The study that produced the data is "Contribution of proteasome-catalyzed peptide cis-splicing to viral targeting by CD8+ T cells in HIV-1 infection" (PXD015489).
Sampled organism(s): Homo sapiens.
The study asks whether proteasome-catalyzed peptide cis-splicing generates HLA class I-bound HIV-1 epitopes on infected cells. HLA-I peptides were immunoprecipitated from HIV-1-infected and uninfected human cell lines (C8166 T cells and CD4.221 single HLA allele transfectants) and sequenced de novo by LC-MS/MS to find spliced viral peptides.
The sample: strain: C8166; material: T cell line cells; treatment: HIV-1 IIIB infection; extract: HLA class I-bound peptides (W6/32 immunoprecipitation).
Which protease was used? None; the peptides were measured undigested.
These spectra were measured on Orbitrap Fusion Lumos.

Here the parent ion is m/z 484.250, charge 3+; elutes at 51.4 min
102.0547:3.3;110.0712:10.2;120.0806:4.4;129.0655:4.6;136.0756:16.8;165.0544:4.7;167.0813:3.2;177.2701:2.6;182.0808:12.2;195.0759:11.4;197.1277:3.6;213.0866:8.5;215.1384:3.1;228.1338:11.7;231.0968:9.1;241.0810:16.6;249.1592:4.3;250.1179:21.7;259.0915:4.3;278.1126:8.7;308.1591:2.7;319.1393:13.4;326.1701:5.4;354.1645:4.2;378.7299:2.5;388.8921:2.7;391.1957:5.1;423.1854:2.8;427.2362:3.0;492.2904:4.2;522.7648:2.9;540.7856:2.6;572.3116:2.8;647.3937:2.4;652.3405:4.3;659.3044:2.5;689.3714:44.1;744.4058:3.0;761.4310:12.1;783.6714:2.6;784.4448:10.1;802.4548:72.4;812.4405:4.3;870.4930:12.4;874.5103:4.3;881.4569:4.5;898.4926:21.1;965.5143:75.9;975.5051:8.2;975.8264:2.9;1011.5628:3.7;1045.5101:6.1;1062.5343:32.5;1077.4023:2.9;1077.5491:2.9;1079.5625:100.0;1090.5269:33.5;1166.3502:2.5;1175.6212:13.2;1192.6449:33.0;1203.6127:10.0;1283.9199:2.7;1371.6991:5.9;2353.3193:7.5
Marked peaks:
a1: 102.0547
imm H: 110.0712
imm Y: 136.0756
y1: 182.0808
internal LT-H2O: 197.1277
internal LT: 215.1384
internal IN: 228.1338
a2: 231.0968
b2-H2O: 241.0810
internal NY-CO: 250.1179
b2: 259.0915
internal NY: 278.1126
y2: 319.1393
b3-H2O: 354.1645
internal INY: 391.1957
y10-H2O 2+: 652.3405
y5: 689.3714
y6-H2O: 784.4448
y6: 802.4548
y7: 965.5143
y8-NH3: 1062.5343
y8: 1079.5625
y9-NH3: 1175.6212
y9: 1192.6449
Candidates:
* EEINYLTRIHY, very strong
Molecular formula: C66H99N17O20 | Monoisotopic mass: 1449.7252 Da | Intensity explained: 69% | Source protein: Isopentenyl-diphosphate Delta-isomerase 1 (IDI1, Q13907) | Protein positions: 126-136 | Organism: Homo sapiens | Measured neutral mass: 1449.728 Da